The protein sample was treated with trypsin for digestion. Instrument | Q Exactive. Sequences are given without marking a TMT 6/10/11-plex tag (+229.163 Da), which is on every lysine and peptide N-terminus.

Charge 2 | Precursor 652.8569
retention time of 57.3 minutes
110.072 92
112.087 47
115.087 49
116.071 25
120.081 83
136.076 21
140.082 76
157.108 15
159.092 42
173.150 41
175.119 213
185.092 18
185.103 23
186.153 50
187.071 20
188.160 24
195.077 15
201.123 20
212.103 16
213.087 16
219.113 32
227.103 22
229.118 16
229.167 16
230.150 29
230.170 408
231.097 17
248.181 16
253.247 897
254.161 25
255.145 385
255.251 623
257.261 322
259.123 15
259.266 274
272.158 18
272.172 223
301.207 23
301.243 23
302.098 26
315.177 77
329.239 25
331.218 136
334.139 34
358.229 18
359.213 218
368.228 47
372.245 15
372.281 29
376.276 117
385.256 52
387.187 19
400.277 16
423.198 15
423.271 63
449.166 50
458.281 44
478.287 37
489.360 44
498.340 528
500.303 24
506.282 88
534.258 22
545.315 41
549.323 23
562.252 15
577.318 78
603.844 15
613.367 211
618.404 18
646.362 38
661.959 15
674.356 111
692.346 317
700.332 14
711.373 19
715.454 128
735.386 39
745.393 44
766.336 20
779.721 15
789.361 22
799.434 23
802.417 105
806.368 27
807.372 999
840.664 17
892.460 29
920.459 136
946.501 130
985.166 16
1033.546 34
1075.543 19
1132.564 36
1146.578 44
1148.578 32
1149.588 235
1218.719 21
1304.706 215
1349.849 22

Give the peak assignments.
- b5, 807.37
- y4, 498.34
- tag ion, 230.17
- y2-NH3, 255.15
- b4, 692.35
- y2, 272.17
- b1, 359.21
- parent, 1304.71
- y1, 175.12
- y5, 613.37
- a1, 331.22
- b6, 920.46
- y8, 946.50
- b2, 506.28
- imm(F), 120.08
- b3, 577.32
- y3, 385.26
- int FADD, 449.17
- imm(R-NH3), 112.09
- y3-NH3, 368.23
- a2, 478.29
- int FAD, 334.14
- b7, 1033.55
- int FA, 219.11
- a6, 892.46
- int ADD, 302.10
- y2-H2O, 254.16
- a3, 549.32
- y7, 799.43
- b5-H2O, 789.36
- int DI-CO, 201.12
- int AD, 187.07
- y6-NH3, 711.37
- int DI, 229.12
- y1-H2O, 157.11

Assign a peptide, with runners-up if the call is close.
{"EFADDILPR": "secure, 99%"}
Probable co-eluting peptide: VESEAGLTETWNPNHPELK [z=4] - y1 376.28, b2 458.28, y2 489.36, b3 545.32, y3 618.40, b4 674.36, y4 715.45, b5 745.39, b6 802.42